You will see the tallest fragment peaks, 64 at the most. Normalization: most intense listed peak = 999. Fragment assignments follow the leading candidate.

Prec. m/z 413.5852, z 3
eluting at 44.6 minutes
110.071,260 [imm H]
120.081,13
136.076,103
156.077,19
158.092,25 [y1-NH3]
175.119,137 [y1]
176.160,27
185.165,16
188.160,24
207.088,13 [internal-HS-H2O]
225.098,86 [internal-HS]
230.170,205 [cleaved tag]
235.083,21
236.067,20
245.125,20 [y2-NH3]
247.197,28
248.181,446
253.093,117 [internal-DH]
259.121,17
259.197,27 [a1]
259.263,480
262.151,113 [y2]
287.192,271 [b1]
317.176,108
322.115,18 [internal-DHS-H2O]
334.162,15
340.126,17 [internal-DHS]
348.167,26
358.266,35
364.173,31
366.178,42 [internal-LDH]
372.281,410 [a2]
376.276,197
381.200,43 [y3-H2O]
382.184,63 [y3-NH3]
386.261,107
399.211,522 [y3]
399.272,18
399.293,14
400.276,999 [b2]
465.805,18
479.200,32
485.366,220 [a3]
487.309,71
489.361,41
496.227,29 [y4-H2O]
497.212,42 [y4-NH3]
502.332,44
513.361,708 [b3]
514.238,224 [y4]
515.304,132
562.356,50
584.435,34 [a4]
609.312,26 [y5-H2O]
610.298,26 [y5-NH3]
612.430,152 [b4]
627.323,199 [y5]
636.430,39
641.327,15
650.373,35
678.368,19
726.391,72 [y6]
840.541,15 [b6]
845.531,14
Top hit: (tmt)-GLIVLDHSR
Match confidence: almost certain, 99%
Mods: a TMT 6/10/11-plex tag on the N-terminus; Chemical formula: C52[13C]4H96N15[15N]O15; Matched intensity: 69%; Bonds covered: 8 of 8; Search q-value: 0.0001; Protein's organism: Bacillus subtilis; Precursor neutral mass: 1237.734 Da; Residues whose order the peaks leave open: none

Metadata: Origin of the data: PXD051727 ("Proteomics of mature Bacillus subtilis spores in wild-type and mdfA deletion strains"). Source species: Bacillus subtilis PY79. Experimental condition: strain: PY79; material: mature spores; extract: high pH reversed-phase peptide fraction; fraction: 5. The enzyme used for digestion was trypsin. Tandem mass spectra were obtained on Orbitrap Fusion.